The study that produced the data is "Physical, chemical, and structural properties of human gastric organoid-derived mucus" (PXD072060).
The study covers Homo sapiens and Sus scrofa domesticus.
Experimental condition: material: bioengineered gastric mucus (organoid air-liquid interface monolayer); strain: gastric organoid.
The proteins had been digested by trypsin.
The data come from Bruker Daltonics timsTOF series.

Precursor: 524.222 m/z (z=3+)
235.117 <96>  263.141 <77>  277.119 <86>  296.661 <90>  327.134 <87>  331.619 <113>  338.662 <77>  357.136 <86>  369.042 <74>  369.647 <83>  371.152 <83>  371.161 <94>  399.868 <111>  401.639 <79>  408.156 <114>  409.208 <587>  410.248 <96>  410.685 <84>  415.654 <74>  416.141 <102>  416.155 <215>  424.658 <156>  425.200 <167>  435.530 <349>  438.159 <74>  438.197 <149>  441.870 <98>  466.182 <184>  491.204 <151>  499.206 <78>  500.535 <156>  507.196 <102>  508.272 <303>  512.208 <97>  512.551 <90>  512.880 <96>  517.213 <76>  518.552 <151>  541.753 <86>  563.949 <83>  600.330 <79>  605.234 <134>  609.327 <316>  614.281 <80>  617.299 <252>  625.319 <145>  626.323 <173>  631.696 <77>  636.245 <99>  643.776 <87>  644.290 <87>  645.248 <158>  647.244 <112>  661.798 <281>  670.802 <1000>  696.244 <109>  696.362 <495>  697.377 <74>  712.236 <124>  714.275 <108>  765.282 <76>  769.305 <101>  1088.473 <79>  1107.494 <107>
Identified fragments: 409.208 y3 | 438.159 b7 2+ | 508.272 y4 | 518.552 p-NH3 3+ | 609.327 y5 | 614.281 y10 2+ | 645.248 int(P[Oxidation]HAC[Carbamidomethyl]Y) | 661.798 y11-H2O 2+ | 670.802 y11 2+ | 696.362 y6 | 712.236 b6
ID: DDP[Oxidation]HAC[Carbamidomethyl]YSTVFDK
Confidence: 55%
Lower-ranked matches: DDPH[Oxidation]AC[Carbamidomethyl]YSTVFDK (15%); none of these (30%)
The fragments leave the site open.
Observed mass: 1569.644 Da